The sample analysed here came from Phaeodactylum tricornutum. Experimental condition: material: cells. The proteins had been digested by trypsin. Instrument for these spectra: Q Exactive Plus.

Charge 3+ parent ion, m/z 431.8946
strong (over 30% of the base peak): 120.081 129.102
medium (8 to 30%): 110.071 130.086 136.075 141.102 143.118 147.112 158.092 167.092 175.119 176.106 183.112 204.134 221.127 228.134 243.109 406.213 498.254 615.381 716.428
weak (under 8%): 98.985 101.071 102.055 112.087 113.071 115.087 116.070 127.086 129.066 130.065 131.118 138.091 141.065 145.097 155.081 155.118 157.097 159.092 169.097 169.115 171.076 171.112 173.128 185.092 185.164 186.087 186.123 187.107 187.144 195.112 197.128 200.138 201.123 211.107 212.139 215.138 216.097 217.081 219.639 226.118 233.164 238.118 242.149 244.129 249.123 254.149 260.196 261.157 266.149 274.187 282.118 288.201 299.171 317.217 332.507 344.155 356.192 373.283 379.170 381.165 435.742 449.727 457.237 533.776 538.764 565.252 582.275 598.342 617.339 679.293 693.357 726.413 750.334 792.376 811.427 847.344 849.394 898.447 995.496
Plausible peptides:
  LNAPSH[Carbamidomethyl]WNLGK | fairly high, 90%
Modified residues: carbamidomethylation on H6
Formula: C58H88N18O16
Explained intensity: 33%
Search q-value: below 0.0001
Source protein: 40S ribosomal protein S4 (PHATRDRAFT_17324, B7FNY3)
Position in protein: 12-22
Protein's organism: Phaeodactylum tricornutum
Stretches of unproven order: L1-N2, W7-N8
Labelled peaks: y1 = 147.112 | y2 = 204.134 | y3 = 317.217 | y5 = 617.339 | y6(2+) = 406.213 | y7 = 898.447 | y7(2+) = 449.727 | y8 = 995.496 | y8(2+) = 498.254 | y8(3+) = 332.507 | y9(2+) = 533.776 | b2 = 228.134 | b3 = 299.171 | y1-18 = 129.102 | y1-17 = 130.086 | y2-18 = 186.123 | y2-17 = 187.107 | b2-17 = 211.107 | a2 = 200.138 | int PSH[Carbamidomethyl] = 379.170 | int PSH[Carbamidomethyl]W = 565.252 | int PSH[Carbamidomethyl]WN = 679.293 | int PSH[Carbamidomethyl]WNL = 792.376 | immonium H = 110.071 | immonium W = 159.092